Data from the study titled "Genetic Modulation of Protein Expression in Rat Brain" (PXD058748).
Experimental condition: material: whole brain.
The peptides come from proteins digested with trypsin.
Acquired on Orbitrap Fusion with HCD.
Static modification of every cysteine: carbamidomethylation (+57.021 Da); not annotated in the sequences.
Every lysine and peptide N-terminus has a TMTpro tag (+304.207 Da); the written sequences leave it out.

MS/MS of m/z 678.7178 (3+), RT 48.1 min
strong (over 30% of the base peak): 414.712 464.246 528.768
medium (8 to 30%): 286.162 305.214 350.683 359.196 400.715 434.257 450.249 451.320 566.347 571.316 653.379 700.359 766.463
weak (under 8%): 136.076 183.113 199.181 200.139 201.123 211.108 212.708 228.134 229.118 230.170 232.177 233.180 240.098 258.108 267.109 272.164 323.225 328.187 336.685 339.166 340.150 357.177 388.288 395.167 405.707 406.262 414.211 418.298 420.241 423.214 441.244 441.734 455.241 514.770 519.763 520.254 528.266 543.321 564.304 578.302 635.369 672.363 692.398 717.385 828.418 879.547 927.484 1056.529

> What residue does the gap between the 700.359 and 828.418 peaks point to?
The difference is 128.059, which corresponds to glutamine (Q), residue mass 128.059.

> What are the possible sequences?
EHEQVEVLLSDK
Estimated probability: 0.99

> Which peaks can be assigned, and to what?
{"internal-LS-H2O": 183.113, "internal-QV-CO": 200.139, "internal-LS": 201.123, "internal-VE-H2O": 211.108, "internal-QV": 228.134, "internal-VE": 229.118, "internal-EQ-H2O": 240.098, "internal-EQ": 258.108, "internal-HE": 267.109, "b2++": 286.162, "intact tag": 305.214, "internal-VEV": 328.187, "internal-EQV-H2O": 339.166, "b3++": 350.683, "internal-EQV": 357.177, "internal-HEQ": 395.167, "b4-H2O++": 405.707, "a1+": 406.262, "b4++": 414.712, "b1+": 434.257, "y1+": 451.320, "b5-H2O++": 455.241, "b5++": 464.246, "b6-H2O++": 519.763, "b6-NH3++": 520.254, "b6++": 528.768, "a2+": 543.321, "y2+": 566.347, "b2+": 571.316, "b7++": 578.302, "y3-H2O+": 635.369, "y3+": 653.379, "a3+": 672.363, "b3+": 700.359, "y4+": 766.463, "b4+": 828.418, "y5+": 879.547, "b5+": 927.484, "b6+": 1056.529}